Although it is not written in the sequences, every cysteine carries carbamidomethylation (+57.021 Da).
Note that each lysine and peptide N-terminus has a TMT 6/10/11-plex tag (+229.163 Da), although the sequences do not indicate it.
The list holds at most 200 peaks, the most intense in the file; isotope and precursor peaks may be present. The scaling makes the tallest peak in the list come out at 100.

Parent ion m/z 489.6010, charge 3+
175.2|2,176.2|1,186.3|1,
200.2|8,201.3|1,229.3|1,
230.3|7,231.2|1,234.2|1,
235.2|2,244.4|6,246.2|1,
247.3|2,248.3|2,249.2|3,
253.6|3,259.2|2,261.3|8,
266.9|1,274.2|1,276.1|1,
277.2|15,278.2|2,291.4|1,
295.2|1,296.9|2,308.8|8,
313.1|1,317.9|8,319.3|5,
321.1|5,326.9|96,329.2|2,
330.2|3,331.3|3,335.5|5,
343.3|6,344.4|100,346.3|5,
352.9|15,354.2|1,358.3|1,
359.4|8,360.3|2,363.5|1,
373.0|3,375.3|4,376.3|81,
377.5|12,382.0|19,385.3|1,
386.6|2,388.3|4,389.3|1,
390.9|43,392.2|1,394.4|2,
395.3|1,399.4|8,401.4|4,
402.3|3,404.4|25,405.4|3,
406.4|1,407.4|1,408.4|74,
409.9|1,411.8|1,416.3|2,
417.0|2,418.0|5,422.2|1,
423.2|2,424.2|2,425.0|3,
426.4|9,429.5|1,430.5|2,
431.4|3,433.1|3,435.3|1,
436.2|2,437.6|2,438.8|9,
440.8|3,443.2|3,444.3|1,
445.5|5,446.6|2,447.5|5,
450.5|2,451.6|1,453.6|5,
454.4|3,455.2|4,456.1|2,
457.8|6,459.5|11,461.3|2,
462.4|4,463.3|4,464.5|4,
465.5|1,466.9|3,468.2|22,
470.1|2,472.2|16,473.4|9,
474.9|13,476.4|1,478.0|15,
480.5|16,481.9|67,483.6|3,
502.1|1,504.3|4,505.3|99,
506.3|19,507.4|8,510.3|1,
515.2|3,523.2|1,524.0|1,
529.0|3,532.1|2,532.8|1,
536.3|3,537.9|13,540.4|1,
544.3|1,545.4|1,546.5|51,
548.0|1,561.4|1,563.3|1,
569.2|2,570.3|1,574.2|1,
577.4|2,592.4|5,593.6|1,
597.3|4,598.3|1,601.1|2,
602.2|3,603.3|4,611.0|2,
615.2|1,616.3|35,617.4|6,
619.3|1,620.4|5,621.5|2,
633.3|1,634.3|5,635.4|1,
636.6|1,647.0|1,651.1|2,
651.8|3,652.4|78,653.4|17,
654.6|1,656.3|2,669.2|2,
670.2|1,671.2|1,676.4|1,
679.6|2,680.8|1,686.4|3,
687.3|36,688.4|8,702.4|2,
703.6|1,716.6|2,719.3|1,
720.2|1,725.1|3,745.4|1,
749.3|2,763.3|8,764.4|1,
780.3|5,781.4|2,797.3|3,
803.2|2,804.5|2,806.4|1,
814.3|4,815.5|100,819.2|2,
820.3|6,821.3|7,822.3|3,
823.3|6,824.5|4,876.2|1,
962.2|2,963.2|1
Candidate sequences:
1. EQEAQFEK [almost certain, 99%]
Modified residues: only the fixed ones
Elemental formula: C59[13C]8H105N13[15N]2O21
Monoisotopic mass: 1465.7819 Da
Matched intensity: 61%
Backbone bonds with an ion: 5 of 7
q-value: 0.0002
Protein match: Catenin delta-1 (CTNND1, O60716)
Location: 18-25
Observed mass: 1465.781 Da
Residues the ladder does not order: E1-E3
What each peak is:
815.5 → b5
344.4 → b4²⁺
505.3 → y2
326.9 → y3²⁺
376.3 → y1
652.4 → y3
408.4 → b5²⁺
481.9 → b6²⁺
546.5 → b7²⁺
390.9 → y4²⁺
687.3 → b4
616.3 → b3
506.3 → y2 iso1
653.4 → y3 iso1
377.5 → y1 iso1
426.4 → y5²⁺
308.8 → b3²⁺
688.4 → b4 iso1
617.4 → b3 iso1
634.3 → y3-H2O
635.4 → y3-H2O iso1

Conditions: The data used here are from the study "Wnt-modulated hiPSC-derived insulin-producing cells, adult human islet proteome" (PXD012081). The analysed material came from Homo sapiens. Proteins were cut into peptides with trypsin. Fragment spectra were generated by CID and measured on Orbitrap Fusion. Fragment tolerance: 0.5 m/z.